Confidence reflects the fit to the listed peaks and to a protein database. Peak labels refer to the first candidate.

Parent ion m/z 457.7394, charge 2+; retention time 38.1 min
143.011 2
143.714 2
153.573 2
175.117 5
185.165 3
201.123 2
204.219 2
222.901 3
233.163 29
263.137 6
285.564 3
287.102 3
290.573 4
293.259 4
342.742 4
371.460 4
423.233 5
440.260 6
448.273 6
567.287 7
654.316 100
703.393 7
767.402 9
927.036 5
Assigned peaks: 175.117 (y1 +R), 423.233 (y3 +FT), 567.287 (y5 +GS), 654.316 (y6 +S), 767.402 (y7 +L), 233.163 (a2), 201.123 (internal LS)
Sequences that fit:
1) FLSGSFTR, high, 99%
Theoretical neutral mass: 913.4658 Da
Error: -1.7 ppm
Matched intensity: 70%
Neutral mass: 913.464 Da
Specificity: one end was not made by the enzyme
Stretches of unproven order: G4-S5, F6-T7

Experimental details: The sample was sourced from Arabidopsis thaliana. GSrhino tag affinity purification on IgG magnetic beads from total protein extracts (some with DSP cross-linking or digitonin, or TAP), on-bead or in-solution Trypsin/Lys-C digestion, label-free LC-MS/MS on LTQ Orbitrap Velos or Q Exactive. The enzyme used for digestion was trypsin.